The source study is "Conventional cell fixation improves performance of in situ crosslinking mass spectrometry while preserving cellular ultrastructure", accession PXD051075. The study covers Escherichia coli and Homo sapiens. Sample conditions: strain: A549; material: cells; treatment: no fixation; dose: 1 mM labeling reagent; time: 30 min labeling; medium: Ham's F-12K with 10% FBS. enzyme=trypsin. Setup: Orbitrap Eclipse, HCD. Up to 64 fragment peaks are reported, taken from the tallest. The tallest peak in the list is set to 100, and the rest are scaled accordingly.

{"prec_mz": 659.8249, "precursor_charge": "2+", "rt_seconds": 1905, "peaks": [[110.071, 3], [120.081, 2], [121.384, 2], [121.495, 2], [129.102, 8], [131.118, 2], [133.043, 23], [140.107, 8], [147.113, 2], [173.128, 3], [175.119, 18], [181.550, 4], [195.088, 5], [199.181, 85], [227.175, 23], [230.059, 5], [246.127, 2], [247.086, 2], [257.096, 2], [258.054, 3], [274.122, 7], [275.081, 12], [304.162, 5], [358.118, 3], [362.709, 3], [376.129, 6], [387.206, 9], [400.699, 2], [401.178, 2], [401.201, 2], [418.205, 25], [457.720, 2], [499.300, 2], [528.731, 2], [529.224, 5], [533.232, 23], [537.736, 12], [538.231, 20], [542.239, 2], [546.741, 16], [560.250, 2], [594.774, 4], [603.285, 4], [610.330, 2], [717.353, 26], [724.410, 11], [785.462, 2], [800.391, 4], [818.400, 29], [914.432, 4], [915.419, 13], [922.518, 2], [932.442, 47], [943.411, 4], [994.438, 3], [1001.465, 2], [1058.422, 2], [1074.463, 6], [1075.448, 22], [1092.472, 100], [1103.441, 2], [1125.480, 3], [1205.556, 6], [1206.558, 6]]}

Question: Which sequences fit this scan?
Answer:
1) IIC[Carbamidomethyl]NTK[Propionyl]DNER, probability 90%

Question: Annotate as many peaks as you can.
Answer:
| m/z | ion |
|---|---|
| 133.043 | immonium C(cam) |
| 175.119 | y1 |
| 199.181 | a2 |
| 227.175 | b2 |
| 246.127 | internal IC[Carbamidomethyl]-CO |
| 247.086 | internal C[Carbamidomethyl]N-CO |
| 274.122 | internal IC[Carbamidomethyl] |
| 275.081 | internal C[Carbamidomethyl]N |
| 304.162 | y2 |
| 358.118 | internal C[Carbamidomethyl]NT-H2O |
| 376.129 | internal C[Carbamidomethyl]NT |
| 387.206 | b3 |
| 400.699 | y6-H2O++ |
| 401.178 | y3-NH3 |
| 401.201 | internal TK[Propionyl]D |
| 418.205 | y3 |
| 457.720 | y7-H2O++ |
| 533.232 | y4 |
| 537.736 | y8-H2O++ |
| 538.231 | y8-NH3++ |
| 546.741 | y8++ |
| 560.250 | internal C[Carbamidomethyl]NTK[Propionyl] |
| 594.774 | y9-NH3++ |
| 603.285 | y9++ |
| 717.353 | y5 |
| 800.391 | y6-H2O |
| 818.400 | y6 |
| 914.432 | y7-H2O |
| 915.419 | y7-NH3 |
| 932.442 | y7 |
| 1074.463 | y8-H2O |
| 1075.448 | y8-NH3 |
| 1092.472 | y8 |
| 1205.556 | y9 |
| 1206.558 | y9 13C |